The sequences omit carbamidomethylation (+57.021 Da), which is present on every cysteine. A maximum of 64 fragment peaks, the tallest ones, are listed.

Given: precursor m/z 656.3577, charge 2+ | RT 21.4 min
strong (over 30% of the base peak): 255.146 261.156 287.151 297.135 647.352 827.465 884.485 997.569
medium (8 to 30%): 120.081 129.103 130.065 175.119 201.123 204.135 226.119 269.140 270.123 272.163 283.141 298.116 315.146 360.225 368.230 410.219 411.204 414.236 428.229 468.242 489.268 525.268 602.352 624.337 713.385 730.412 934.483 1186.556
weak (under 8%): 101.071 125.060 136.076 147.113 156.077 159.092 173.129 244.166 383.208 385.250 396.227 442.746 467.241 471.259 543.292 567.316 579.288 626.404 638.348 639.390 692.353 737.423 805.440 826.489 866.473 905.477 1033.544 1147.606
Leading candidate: QWLGPQLEVGGK, 0.99
Calculated mass: 1310.6983 Da | Error: +2.0 ppm | Bond coverage: 10 of 11 | From protein: Outer membrane protein beta-barrel domain-containing protein (VC_1154, Q9KSV2) | Location: 121-132 | Protein's organism: Vibrio cholerae | Measured neutral mass: 1310.701 Da | Stretches of unproven order: Q1-W2
Assigned peaks:
m/z 101.071: a1
m/z 129.103: y1-H2O
m/z 147.113: y1
m/z 159.092: Imm-W
m/z 204.135: y2
m/z 226.119: int(PQ)
m/z 261.156: y3
m/z 283.141: int(GPQ)
m/z 287.151: a2
m/z 297.135: b2-H2O
m/z 298.116: b2-NH3
m/z 315.146: b2
m/z 360.225: y4
m/z 396.227: int(LGPQ)
m/z 410.219: b3-H2O
m/z 411.204: b3-NH3
m/z 414.236: y8++
m/z 428.229: b3
m/z 442.746: y9++
m/z 467.241: b4-H2O
m/z 471.259: y5-H2O
m/z 489.268: y5
m/z 567.316: int(PQLEV)
m/z 602.352: y6
m/z 624.337: int(PQLEVG)
m/z 647.352: p-H2O++
m/z 692.353: b6-H2O
m/z 713.385: y7-NH3
m/z 730.412: y7
m/z 805.440: b7-H2O
m/z 827.465: y8
m/z 866.473: y9-H2O
m/z 884.485: y9
m/z 934.483: b8-H2O
m/z 997.569: y10
m/z 1033.544: b9-H2O

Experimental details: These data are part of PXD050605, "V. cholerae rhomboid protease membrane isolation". Taxon: Vibrio cholerae O1 biovar El Tor str. N16961. The proteins underwent trypsin digestion. Run on Orbitrap Fusion Lumos.